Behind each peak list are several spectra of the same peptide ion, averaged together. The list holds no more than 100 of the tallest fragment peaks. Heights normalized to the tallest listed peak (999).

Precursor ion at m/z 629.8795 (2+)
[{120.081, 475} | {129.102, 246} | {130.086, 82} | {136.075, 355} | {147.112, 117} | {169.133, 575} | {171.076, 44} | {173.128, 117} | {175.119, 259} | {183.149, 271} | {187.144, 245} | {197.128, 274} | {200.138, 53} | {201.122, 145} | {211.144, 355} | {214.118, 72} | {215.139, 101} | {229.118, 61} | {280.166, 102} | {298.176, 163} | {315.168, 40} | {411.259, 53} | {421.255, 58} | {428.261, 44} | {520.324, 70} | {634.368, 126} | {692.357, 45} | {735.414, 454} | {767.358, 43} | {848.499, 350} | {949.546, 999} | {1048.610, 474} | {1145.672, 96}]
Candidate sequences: {"LPVTLTNVVFR": "high"}
Mods: none
Share of listed intensity explained: 84%
Cleavages seen: 9 of 10
Stretches of unproven order: V9-F10
Annotation: 175.119 y1 +R | 421.255 y3 +VF | 520.324 y4 +V | 634.368 y5 +N | 735.414 y6 +T | 848.499 y7 +L | 949.546 y8 +T | 1048.610 y9 +V | 1145.672 y10 +P | 211.144 b2 +LP | 411.259 b4 +VT | 183.149 a2 | 169.133 int(PV-CO) | 173.128 int(VT-CO) | 187.144 int(TL-CO) | 197.128 int(PV) | 201.122 int(VT) | 214.118 int(NV) | 215.139 int(TL) | 280.166 int(PVT-H2O) | 298.176 int(PVT) | 315.168 int(TNV) | 120.081 imm. F

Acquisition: Derived from Homo sapiens. Ions fragmented via HCD.